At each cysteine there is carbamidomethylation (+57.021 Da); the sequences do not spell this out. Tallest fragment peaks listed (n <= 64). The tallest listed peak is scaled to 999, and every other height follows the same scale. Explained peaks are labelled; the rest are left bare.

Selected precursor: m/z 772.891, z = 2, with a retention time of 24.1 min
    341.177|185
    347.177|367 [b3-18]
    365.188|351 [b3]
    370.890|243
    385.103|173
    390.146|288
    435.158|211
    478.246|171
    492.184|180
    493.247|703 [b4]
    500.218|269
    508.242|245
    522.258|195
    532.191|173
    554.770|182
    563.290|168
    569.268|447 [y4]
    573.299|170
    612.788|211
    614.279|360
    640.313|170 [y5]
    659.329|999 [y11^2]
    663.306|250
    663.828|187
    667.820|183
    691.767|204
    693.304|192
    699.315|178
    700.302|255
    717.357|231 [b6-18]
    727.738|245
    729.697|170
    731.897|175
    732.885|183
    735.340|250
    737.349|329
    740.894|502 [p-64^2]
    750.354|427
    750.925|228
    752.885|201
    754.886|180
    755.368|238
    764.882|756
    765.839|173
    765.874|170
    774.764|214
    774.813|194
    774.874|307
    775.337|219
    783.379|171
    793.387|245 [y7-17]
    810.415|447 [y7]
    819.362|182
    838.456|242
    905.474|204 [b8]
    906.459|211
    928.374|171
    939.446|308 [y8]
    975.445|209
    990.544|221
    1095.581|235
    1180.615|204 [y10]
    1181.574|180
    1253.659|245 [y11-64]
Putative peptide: LNHQLEGLAFQM[Oxidation]K (high)
Formula: C68H109N19O20S
Calculated mass: 1543.7817 Da
Bonds covered: 7 of 12
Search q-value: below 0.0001
Precursor neutral mass: 1543.767 Da
Order not fixed by the main ion series: L1-N2, G7-L8, F10-K13

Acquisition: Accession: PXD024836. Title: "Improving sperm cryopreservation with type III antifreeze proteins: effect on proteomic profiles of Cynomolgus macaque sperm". Washed sperm were sonicated in lysis buffer, and protein was quantified by BCA and digested with trypsin. Peptides were separated on a 25 cm C18 column with a nanoElute UHPLC and analysed label-free on a timsTOF Pro in PASEF mode. Conditions of this sample: organism: Macaca fascicularis; material: sperm. Proteolytic enzyme: trypsin. Instrument for these spectra: timsTOF Pro.